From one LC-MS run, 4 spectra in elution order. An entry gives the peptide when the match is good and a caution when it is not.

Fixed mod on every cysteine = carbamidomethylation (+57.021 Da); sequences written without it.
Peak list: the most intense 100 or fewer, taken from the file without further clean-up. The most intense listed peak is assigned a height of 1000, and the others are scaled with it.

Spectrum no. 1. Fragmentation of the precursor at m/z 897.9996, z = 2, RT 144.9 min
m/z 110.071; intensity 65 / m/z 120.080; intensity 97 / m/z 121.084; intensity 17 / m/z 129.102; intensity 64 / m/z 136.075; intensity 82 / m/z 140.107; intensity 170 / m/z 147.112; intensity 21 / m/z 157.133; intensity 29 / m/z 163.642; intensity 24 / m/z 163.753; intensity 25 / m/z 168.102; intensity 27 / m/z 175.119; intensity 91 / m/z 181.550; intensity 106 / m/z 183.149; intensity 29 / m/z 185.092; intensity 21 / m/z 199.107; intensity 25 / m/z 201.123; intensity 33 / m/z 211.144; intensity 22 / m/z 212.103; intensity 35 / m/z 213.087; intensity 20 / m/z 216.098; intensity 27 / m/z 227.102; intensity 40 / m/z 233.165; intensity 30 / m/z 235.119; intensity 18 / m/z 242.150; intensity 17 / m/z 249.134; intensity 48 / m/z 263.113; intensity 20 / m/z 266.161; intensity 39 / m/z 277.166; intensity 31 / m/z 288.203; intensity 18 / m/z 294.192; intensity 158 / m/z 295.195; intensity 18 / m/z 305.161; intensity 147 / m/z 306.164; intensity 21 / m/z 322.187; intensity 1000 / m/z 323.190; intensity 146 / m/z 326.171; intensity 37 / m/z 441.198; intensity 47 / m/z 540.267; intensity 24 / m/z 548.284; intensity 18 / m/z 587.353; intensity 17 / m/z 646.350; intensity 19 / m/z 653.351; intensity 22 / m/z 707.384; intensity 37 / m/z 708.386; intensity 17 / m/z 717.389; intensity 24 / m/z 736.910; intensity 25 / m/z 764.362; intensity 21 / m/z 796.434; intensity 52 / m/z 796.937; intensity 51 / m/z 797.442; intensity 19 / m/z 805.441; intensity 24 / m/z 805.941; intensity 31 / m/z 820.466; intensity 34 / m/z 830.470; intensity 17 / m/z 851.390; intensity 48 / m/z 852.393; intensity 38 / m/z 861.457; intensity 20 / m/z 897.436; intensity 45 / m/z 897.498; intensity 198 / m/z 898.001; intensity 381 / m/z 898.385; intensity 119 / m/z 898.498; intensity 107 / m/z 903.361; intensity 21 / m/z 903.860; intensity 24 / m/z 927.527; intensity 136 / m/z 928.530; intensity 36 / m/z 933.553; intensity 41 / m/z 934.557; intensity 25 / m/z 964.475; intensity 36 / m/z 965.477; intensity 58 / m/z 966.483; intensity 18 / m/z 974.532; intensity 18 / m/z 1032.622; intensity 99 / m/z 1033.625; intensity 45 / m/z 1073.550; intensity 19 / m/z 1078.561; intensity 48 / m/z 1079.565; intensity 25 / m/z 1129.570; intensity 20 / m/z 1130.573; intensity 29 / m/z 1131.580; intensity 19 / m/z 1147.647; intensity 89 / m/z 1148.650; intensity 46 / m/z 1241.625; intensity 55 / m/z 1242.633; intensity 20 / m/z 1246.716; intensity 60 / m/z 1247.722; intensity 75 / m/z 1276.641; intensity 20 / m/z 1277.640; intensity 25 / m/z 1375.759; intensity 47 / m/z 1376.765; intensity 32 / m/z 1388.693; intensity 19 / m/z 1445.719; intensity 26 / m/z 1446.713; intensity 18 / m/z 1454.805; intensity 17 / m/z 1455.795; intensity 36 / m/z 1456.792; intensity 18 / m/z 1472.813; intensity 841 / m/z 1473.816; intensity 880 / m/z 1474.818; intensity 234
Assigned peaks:
- y1+ +R, 175.119
- y2+ +L, 288.203
- y6+, 707.384
- y7+ +I, 820.466
- y8+ +L, 933.553
- y9+ +V, 1032.622
- y10+ +D, 1147.647
- y11+ +V, 1246.716
- y12+ +E, 1375.759
- y13+ +P, 1472.813
- y13++, 736.910
- y14++ +H, 805.441
- b2+ +K(prop)H, 322.187
- b4+ +PE, 548.284
- b8+, 974.532
- y13-H2O+, 1454.805
- y13-NH3+, 1455.795
- y14-H2O++, 796.434
- b2-NH3+, 305.161
- a1+, 157.133
- a2+, 294.192
- p++, 897.498
- internal PE-CO, 199.107
- internal SL, 201.123
- internal PE, 227.102
- internal HP, 235.119
- internal PEV, 326.171
- internal PEVD, 441.198
- internal PEVDV, 540.267
- internal PEVDVL, 653.351
- immonium H, 110.071
- immonium F, 120.080
- immonium F 13C, 121.084
- a2+ 13C, 295.195
- b2-NH3+ 13C, 306.164
- b2+ 13C, 323.190
- y6+ 13C, 708.386
- y14-H2O++ 13C, 796.937
- y14-H2O++ 13C2, 797.442
- y14++ 13C, 805.941
- p++ 13C, 898.001
- p++ 13C2, 898.498
- y8+ 13C, 934.557
- y9+ 13C, 1033.625
- y10+ 13C, 1148.650
- y11+ 13C, 1247.722
- y12+ 13C, 1376.765
- y13-NH3+ 13C, 1456.792
- y13+ 13C, 1473.816
- y13+ 13C2, 1474.818
First choice: K(prop)HPEVDVLINFASLR via the M+1 peak [likely, 75%]

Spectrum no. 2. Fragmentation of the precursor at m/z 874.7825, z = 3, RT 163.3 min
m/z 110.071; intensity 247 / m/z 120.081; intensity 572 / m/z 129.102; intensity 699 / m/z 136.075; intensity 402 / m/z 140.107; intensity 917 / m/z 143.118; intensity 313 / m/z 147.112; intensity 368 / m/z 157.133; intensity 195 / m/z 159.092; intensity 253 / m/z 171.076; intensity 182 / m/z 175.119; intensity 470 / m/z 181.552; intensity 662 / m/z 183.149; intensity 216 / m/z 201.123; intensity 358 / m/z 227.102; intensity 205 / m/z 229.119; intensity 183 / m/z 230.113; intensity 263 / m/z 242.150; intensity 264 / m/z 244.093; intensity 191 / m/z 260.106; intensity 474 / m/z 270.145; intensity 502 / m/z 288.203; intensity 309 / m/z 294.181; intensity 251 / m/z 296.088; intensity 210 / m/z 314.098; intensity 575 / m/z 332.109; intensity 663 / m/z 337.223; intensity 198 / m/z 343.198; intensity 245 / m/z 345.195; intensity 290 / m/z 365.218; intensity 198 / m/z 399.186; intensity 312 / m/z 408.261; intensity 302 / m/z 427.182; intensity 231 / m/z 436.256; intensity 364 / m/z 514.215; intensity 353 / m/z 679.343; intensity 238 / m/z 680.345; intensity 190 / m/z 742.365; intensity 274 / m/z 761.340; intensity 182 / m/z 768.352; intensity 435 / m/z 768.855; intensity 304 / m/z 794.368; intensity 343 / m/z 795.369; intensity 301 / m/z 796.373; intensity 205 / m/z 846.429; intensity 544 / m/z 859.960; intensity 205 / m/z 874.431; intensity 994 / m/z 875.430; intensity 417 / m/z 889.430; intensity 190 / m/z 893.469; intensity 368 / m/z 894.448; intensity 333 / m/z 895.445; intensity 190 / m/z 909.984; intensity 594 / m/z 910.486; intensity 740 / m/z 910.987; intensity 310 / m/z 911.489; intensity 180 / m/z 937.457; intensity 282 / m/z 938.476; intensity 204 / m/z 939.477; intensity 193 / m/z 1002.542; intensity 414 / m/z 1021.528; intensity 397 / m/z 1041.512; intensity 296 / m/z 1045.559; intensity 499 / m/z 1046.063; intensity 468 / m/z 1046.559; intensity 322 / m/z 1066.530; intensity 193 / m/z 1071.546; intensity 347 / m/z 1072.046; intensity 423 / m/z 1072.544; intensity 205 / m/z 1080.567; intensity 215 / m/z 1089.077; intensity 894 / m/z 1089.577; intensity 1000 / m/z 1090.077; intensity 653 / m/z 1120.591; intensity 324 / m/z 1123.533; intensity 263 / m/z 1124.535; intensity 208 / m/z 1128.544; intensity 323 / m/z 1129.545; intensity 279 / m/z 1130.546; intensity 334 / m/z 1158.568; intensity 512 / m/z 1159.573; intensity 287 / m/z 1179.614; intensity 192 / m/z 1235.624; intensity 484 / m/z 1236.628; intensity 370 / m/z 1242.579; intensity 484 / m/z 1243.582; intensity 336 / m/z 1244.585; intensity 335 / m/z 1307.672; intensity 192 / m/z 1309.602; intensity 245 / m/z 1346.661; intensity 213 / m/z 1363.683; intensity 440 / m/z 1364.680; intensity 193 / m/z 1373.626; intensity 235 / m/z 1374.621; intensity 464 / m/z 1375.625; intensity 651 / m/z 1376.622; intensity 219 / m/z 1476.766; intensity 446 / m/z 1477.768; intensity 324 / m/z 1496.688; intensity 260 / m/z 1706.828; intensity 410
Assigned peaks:
- y1+ +K, 147.112
- y2+ +F, 294.181
- y7+, 893.469
- y8+ +Q, 1021.528
- y9+ +V, 1120.591
- y10+ +D, 1235.624
- y11+ +Q, 1363.683
- y12+ +L, 1476.766
- y15++ +TQL, 909.984
- y17++ +SK(prop), 1045.559
- y18++ +S, 1089.077
- b3+ +ESD, 332.109
- y1-H2O+, 129.102
- y11-NH3+, 1346.661
- y18-NH3++, 1080.567
- b3-H2O+, 314.098
- b4-H2O+, 427.182
- b5-H2O+, 514.215
- b10-NH3+, 1128.544
- b13-H2O++, 742.365
- internal TQL, 343.198
- immonium F, 120.081
- y15++ 13C, 910.486
- y15++ 13C2, 910.987
- y15++ 13C3, 911.489
- y17++ 13C, 1046.063
- y17++ 13C2, 1046.559
- y18++ 13C, 1089.577
- y18++ 13C2, 1090.077
- b10-NH3+ 13C, 1129.545
- b10-NH3+ 13C2, 1130.546
- y10+ 13C, 1236.628
- y11+ 13C, 1364.680
- y12+ 13C, 1477.768
First choice: ESDLSSK(prop)TQLLQDVQDENKLFK via the M+1 peak [very likely, 90%]

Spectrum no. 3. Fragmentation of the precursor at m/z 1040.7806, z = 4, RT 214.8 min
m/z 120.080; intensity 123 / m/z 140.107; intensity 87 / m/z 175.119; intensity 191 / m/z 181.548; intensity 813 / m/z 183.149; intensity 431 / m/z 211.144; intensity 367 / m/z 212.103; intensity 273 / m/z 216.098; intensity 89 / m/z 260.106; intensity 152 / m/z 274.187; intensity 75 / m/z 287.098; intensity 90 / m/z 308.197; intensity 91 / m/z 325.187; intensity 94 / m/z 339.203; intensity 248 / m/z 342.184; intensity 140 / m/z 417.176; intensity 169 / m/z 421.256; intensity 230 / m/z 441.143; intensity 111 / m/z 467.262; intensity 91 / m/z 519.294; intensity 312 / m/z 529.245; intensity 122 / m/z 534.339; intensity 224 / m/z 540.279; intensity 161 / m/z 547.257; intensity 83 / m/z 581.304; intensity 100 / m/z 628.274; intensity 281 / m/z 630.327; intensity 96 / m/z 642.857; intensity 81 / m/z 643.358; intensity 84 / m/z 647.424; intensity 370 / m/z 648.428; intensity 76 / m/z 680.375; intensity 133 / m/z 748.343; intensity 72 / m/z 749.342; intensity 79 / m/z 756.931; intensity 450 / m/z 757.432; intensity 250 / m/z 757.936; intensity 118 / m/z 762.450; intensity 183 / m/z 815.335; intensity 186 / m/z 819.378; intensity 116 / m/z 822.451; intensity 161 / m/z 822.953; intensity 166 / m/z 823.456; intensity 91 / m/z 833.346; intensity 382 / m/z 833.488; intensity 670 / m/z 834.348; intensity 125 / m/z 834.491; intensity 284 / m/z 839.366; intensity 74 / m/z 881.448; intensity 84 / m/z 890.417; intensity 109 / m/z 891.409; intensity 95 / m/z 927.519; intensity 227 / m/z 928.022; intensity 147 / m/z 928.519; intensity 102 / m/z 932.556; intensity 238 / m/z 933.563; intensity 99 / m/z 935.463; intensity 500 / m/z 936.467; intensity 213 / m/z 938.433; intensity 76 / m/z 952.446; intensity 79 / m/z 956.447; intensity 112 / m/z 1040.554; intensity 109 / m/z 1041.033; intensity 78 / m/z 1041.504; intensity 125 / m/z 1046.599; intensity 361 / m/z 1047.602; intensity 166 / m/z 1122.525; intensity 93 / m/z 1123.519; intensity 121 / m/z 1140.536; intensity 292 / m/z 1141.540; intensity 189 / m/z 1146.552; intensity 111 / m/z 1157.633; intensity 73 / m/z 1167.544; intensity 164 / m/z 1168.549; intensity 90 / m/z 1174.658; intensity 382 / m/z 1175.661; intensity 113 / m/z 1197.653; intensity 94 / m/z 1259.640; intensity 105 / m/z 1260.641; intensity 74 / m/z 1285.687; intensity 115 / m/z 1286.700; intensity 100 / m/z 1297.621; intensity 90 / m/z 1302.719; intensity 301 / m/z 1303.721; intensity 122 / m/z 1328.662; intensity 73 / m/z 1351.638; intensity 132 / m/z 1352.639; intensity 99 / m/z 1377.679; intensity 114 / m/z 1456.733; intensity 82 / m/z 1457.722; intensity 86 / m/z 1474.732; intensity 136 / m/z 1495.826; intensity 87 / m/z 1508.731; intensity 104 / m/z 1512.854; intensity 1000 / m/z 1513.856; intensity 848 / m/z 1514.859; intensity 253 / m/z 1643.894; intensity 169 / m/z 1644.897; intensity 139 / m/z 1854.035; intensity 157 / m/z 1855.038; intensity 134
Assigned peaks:
- y1+ +R, 175.119
- y2+ +V, 274.187
- y3+ +F, 421.256
- y4+ +L, 534.339
- y5+ +I, 647.424
- y6+ +D, 762.450
- y7+ +A, 833.488
- y8+ +V, 932.556
- y9+ +N, 1046.599
- y10+ +Q, 1174.658
- y11+ +Q, 1302.719
- y13+ +PI, 1512.854
- y13++, 756.931
- y14+ +M, 1643.894
- y14++, 822.451
- y16+ +PI, 1854.035
- y16++, 927.519
- b2+ +MQ, 260.106
- b5+ +SSI, 547.257
- b8+ +N(deam)GN, 833.346
- b11+ +PPL, 1140.536
- b13+ +PN, 1351.638
- y10-NH3+, 1157.633
- y11-NH3+, 1285.687
- y11-H2O++, 642.857
- y13-NH3+, 1495.826
- b5-H2O+, 529.245
- b8-H2O+, 815.335
- b11-H2O+, 1122.525
- b11-NH3+, 1123.519
- internal PL-CO, 183.149
- internal PL, 211.144
- internal NP, 212.103
- internal QS, 216.098
- internal N(deam)GN, 287.098
- internal PPL, 308.197
- internal LPN, 325.187
- internal QPI, 339.203
- internal PIM, 342.184
- internal PFGD, 417.176
- internal PIQQ, 467.262
- internal PPLPN, 519.294
- internal PNLSQ, 540.279
- internal PIQQN, 581.304
- internal PNPFGD, 628.274
- internal PIQQNV, 680.375
- immonium F, 120.080
- y11-H2O++ 13C, 643.358
- y5+ 13C, 648.428
- y13++ 13C, 757.432
- y13++ 13C2, 757.936
- y14++ 13C, 822.953
- y14++ 13C2, 823.456
- b8+ 13C, 834.348
- y7+ 13C, 834.491
- y16++ 13C, 928.022
- y16++ 13C2, 928.519
- y8+ 13C, 933.563
- y9+ 13C, 1047.602
- b11+ 13C, 1141.540
- y10+ 13C, 1175.661
- y11-NH3+ 13C, 1286.700
- y11+ 13C, 1303.721
- b13+ 13C, 1352.639
- y13+ 13C, 1513.856
- y13+ 13C2, 1514.859
- y14+ 13C, 1644.897
- y16+ 13C, 1855.038
First choice: MQSSIN(deam)GNPPLPNPFGDPNLSQPIMPIQQNVADILFVR [likely, 75%]; alternatively MQSSINGN(deam)PPLPNPFGDPNLSQPIMPIQQNVADILFVR [long shot, 20%]
Positional isomers that this scan does not fully resolve.

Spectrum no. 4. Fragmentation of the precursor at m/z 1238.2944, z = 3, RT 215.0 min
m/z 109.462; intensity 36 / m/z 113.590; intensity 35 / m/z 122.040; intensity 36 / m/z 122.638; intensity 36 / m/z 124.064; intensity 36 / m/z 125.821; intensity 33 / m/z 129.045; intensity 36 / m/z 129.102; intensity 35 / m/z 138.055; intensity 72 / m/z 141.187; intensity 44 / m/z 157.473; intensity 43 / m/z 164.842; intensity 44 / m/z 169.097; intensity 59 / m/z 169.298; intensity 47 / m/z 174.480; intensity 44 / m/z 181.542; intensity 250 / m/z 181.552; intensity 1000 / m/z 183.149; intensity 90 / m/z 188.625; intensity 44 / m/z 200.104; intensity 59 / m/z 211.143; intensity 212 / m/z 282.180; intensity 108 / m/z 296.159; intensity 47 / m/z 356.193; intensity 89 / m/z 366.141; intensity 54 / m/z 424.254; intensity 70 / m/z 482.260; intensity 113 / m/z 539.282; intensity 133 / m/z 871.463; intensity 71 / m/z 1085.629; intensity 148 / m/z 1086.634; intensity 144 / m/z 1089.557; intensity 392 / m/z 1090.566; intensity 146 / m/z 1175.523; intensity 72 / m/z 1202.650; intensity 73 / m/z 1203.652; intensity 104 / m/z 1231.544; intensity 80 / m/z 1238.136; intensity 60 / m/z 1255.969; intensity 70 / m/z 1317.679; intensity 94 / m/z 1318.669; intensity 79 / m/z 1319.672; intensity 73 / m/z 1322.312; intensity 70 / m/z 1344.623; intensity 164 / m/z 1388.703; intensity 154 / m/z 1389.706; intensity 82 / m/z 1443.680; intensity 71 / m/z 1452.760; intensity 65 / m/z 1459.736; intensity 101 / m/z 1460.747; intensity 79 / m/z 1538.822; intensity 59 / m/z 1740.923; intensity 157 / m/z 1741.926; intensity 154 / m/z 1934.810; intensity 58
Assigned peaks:
- y4+, 482.260
- y9+, 1089.557
- y10+ +I, 1202.650
- y11+ +D, 1317.679
- y12+ +A, 1388.703
- y13+ +A, 1459.736
- y16+ +PLA, 1740.923
- b4+, 356.193
- b12+, 1231.544
- b13+ +I, 1344.623
- b14+ +V, 1443.680
- y1-H2O+, 129.102
- internal PLA, 282.180
- internal PLAAA, 424.254
- internal PLAAAD, 539.282
- y9+ 13C, 1090.566
- y10+ 13C, 1203.652
- y12+ 13C, 1389.706
- y13+ 13C, 1460.747
- y16+ 13C, 1741.926
First choice: IGGQPLGFDECGIVAQISEPLAAADIPAYYISTFK via the M+1 peak [very likely, 90%]

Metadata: Species in the dataset: Escherichia coli and Homo sapiens. The sample: strain: A549; material: cells; treatment: no fixation; dose: 1 mM labeling reagent; time: 30 min labeling; medium: Ham's F-12K with 10% FBS. Digestion: trypsin. Acquisition details: instrument Orbitrap Eclipse, fragmentation HCD.